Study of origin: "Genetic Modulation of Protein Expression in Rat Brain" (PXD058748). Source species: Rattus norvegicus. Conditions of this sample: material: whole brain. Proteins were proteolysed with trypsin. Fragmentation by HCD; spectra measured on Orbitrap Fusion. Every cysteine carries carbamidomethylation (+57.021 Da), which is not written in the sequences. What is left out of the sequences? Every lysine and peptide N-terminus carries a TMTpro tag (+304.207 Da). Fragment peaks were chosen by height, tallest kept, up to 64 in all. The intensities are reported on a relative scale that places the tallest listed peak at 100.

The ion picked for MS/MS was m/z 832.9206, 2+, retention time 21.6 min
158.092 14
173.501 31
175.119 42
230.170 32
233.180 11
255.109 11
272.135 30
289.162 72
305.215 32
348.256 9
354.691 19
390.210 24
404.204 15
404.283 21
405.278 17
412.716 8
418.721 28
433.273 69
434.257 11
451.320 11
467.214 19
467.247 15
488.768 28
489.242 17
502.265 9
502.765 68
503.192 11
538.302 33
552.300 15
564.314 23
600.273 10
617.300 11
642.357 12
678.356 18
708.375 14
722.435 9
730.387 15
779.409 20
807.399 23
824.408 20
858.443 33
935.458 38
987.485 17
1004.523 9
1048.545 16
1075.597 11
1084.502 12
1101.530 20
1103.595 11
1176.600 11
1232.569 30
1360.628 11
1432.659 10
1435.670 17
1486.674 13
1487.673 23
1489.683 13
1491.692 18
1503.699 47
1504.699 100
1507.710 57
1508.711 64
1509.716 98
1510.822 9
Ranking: {"QMNEQLQAENR": "99%"}
Modified residues: only the fixed ones
Precursor mass error: -0.4 ppm
Cleavages seen: 9 of 10
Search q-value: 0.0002
Protein: Protein phosphatase 1 regulatory subunit (Ppp1r12b, A6ICC9)
Protein positions: 962-972
Organism: Rattus norvegicus
Measured neutral mass: 1663.827 Da
Order not shown by the fragments: A8-E9
Annotation: 289.162 [y2], 433.273 [b1], 175.119 [y1], 935.458 [b5], 858.443 [y7], 305.215 [cleaved tag], 272.135 [y2-NH3], 1232.569 [y10], 807.399 [b4], 564.314 [b2], 824.408 [precursor-NH3^2], 1101.530 [y9], 779.409 [a4], 678.356 [b3], 489.242 [y4], 405.278 [a1], 987.485 [y8], 1048.545 [b6], 730.387 [y6], 158.092 [y1-NH3], 1084.502 [y9-NH3], 617.300 [y5], 503.192 [internal MNEQ], 1176.600 [b7], 600.273 [y5-NH3]